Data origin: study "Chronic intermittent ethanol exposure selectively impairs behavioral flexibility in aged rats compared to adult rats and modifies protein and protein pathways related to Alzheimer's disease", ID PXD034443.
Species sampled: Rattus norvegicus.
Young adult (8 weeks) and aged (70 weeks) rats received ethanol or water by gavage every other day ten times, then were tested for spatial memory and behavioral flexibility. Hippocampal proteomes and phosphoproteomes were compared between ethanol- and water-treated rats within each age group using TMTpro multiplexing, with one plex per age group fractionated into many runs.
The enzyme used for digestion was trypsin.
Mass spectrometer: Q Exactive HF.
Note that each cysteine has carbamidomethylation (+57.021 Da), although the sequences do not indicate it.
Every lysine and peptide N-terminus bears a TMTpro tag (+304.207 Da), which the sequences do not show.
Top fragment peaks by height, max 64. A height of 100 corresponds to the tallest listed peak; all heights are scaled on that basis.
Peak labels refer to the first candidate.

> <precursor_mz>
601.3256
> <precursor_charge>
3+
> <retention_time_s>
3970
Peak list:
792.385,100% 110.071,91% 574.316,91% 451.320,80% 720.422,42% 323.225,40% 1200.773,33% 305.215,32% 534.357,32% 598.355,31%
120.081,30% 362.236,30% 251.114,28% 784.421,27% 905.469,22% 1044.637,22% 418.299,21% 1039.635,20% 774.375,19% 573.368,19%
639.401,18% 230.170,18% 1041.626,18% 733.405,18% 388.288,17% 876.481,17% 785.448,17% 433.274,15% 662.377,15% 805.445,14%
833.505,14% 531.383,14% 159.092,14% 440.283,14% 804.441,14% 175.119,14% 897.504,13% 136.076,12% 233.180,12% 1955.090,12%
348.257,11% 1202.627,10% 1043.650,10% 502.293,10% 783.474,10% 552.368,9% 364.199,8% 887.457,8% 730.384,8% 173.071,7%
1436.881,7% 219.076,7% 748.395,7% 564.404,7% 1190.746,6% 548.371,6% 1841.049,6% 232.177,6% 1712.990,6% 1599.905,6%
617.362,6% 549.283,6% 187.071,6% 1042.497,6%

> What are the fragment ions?
159.09 imm W; 305.22 tag ion; 362.24 b1; 364.20 y3^2; 451.32 y1; 534.36 y2-CH4SO; 574.32 b3; 598.36 y2; 720.42 y4-CH4SO; 774.38 b4-H2O; 784.42 y4; 792.39 b4; 833.51 y5-CH4SO; 887.46 b5-H2O; 897.50 y5; 905.47 b5

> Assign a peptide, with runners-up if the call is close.
GPDW(diox)ILGEM(ox)K
Posterior probability: 90%
Lower-ranked matches: -